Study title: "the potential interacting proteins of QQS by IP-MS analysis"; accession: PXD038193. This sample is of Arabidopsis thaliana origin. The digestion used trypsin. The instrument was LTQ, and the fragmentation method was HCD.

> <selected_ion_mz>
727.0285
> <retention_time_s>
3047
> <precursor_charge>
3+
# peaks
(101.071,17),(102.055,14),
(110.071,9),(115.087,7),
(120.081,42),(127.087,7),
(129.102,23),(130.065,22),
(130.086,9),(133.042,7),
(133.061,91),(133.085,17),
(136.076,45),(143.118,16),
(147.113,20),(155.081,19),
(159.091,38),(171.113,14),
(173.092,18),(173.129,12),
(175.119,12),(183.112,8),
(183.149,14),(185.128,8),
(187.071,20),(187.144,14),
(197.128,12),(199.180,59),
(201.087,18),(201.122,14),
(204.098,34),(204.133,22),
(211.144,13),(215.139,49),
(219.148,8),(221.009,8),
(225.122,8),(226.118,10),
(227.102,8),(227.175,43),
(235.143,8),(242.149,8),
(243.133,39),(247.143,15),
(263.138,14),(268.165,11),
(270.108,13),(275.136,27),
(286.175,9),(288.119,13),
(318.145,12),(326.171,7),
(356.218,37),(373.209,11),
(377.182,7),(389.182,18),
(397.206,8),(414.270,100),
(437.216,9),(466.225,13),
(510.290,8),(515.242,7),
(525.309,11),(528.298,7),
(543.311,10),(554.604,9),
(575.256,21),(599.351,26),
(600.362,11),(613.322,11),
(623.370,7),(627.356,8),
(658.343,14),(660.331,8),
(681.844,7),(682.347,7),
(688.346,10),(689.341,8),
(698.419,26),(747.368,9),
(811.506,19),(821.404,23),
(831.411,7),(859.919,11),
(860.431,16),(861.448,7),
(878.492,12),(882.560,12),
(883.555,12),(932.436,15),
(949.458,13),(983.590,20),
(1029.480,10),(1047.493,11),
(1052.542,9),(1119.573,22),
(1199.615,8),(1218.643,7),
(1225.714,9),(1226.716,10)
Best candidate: AESLGPGYWVGIQYDEPLGK
Probability correct: 0.99
Not ruled out: none in contention
Formula: C101H147N23O31
Monoisotopic mass: 2178.0633 Da
Error: +0.2 ppm
Explained intensity: 31%
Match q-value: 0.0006
Observed mass: 2178.064 Da
Order taken from the database: A1-E2, L4-W9, G11-I12, P17-L18
Fragment ions: 414.270 = y4, 136.076 = Y immonium, 159.091 = W immonium, 821.404 = y7, 129.102 = y1-H2O, 204.133 = y2, 1119.573 = y10, 147.113 = y1, 201.087 = b2, 173.092 = a2, 101.071 = Q immonium, 932.436 = y8-NH3, 102.055 = E immonium, 658.343 = y6, 466.225 = y8-H2O++, 270.108 = b3-H2O, 949.458 = y8, 288.119 = b3, 318.145 = PGY internal, 525.309 = y5-H2O, 268.165 = LGP internal, 543.311 = y5, 130.086 = y1-NH3, 660.331 = y18+++, 397.206 = EPLG internal, 1218.643 = y11